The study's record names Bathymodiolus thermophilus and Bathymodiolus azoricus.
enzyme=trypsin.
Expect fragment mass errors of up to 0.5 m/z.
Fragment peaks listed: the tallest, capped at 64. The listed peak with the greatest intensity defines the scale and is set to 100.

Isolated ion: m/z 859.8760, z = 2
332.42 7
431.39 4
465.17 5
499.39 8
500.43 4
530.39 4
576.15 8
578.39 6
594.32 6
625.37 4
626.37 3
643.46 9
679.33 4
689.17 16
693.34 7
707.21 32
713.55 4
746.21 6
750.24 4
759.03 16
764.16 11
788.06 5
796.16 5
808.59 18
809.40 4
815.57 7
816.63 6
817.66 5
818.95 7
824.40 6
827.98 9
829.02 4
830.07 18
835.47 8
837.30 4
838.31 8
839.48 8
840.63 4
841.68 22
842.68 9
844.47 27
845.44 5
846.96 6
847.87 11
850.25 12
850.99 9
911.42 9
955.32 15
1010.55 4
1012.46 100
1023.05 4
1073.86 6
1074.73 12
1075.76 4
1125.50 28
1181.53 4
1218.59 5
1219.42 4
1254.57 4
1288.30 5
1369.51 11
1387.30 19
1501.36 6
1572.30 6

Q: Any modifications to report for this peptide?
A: Yes. Modification list: oxidation on M3.

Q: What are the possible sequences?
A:
1. AMM[Oxidation]DEIGFDDFVNAK (85%)
2. AM[Oxidation]MDEIGFDDFVNAK (10%)
The site of the modification is ambiguous.

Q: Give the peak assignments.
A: 1012.46 [y9] | 707.21 [b6] | 1125.50 [y10] | 1387.30 [b12] | 808.59 [y7] | 759.03 [y13^2] | 689.17 [b6-H2O] | 955.32 [y8] | 1369.51 [y12 or b12-H2O] | 764.16 [b7] | 911.42 [b8] | 850.99 [precursor-H2O^2] | 576.15 [b5-H2O] | 693.34 [y6] | 746.21 [b7-H2O] | 594.32 [b5] | 1501.36 [b13] | 824.40 [y14^2] | 578.39 [y5] | 465.17 [b4] | 1288.30 [b11] | 1254.57 [y11] | 431.39 [y4] | 679.33 [a6] | 809.40 [y7+i]

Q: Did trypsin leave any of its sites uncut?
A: Zero.

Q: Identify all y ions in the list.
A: y4, y5, y6, y7, y8, y9, y10, y11, y13 and y14.

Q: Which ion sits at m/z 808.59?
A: The ion y7 gives the peak at m/z 808.59; it corresponds to the last 7 residues (DDFVNAK), charge 1+.